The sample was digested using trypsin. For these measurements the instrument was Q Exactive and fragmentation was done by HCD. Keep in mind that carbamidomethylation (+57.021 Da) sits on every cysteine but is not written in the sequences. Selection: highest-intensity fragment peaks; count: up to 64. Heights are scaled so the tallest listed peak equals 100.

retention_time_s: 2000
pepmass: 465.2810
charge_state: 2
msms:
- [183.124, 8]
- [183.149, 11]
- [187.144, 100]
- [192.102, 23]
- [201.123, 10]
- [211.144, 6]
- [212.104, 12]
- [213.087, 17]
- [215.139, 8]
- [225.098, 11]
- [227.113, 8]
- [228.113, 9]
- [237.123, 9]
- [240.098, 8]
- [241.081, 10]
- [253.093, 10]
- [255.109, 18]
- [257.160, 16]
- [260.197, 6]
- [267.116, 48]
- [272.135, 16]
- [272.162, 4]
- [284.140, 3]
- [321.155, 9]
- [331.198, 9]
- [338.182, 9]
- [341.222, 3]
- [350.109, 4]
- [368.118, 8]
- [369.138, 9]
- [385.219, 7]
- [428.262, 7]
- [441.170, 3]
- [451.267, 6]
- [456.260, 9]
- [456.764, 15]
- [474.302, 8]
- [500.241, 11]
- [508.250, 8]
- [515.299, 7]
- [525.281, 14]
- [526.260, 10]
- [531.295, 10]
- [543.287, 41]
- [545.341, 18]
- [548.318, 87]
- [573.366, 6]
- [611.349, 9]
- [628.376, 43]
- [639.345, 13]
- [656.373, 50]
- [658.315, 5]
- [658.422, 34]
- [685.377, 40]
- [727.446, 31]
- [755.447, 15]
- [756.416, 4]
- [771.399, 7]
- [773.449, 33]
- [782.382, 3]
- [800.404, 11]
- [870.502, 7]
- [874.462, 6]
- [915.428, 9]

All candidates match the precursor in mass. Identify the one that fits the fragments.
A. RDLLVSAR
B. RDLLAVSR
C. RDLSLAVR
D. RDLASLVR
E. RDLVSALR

Answer: D
Looking at matched b and y ions, we get 6 for A, 6 for B, 7 for C, 10 for D and 6 for E.

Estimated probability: 99%
Assigned peaks:
255.109	b2-17
257.160	y2-17
272.135	b2
272.162	internal LAS
385.219	b3
428.262	a4
456.260	b4
456.764	precursor-17^2
474.302	y4
525.281	b5-18
526.260	b5-17
543.287	b5
545.341	y5
628.376	a6
639.345	b6-17
656.373	b6
658.422	y6
727.446	a7
755.447	b7
773.449	y7
Probable second peptide in the scan: TIYTDDHPLYR (3+, m/z 465.23): b2 215.139, y2 338.182, y3 451.267, y4 548.318, y5 685.377, y6 800.404, y7 915.428